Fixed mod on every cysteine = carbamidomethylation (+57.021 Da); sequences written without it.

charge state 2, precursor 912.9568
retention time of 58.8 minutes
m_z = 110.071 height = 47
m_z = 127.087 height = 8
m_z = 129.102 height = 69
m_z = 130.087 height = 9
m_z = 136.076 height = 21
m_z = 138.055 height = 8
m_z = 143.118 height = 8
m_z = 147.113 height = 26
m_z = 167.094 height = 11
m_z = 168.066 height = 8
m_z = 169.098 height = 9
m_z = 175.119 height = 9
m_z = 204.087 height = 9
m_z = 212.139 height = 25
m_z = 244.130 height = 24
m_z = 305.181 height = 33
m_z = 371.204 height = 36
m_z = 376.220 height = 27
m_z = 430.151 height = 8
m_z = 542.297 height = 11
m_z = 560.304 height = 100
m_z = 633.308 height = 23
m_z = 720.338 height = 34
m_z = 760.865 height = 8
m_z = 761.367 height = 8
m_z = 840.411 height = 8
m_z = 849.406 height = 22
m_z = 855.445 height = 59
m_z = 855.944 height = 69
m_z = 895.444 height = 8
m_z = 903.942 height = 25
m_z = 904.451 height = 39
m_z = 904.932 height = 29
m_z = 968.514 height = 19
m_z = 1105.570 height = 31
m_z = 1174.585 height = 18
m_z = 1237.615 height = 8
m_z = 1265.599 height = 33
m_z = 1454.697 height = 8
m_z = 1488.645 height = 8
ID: DVRPINVSSHCPSAGTK
Assignment confidence: 0.99
Mods: only the fixed ones; Theoretical neutral mass: 1823.8948 Da; Precursor mass error: +2.3 ppm; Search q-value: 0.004; Protein: Kallikrein-5 (KLK5, Q9Y337)
Peak identities: y6 at 560.304, y1-H2O at 129.102, y16++ iso1 at 855.944, y16++ at 855.445, immonium H at 110.071, precursor-NH3++ at 904.451, b3 at 371.204, y7 at 720.338, y3 at 305.181, b11 at 1265.599, b10 at 1105.570, y4 at 376.220, y1 at 147.113, precursor-H2O++ at 903.942, b11++ at 633.308, b9 at 968.514, y6-H2O at 542.297, y1-NH3 at 130.087, b14++ iso1 at 761.367, a11 at 1237.615, y14 at 1454.697, b14++ at 760.865

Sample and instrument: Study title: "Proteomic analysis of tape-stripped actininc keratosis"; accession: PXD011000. Sample: Homo sapiens. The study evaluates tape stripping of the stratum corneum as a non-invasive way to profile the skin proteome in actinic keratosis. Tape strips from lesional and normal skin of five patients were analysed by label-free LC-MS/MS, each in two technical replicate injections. The sample: material: skin stratum corneum (tape strip); clinical group: actinic keratosis lesion. The protein sample was treated with trypsin for digestion. The instrument in this experiment was Q Exactive; ions were fragmented by HCD.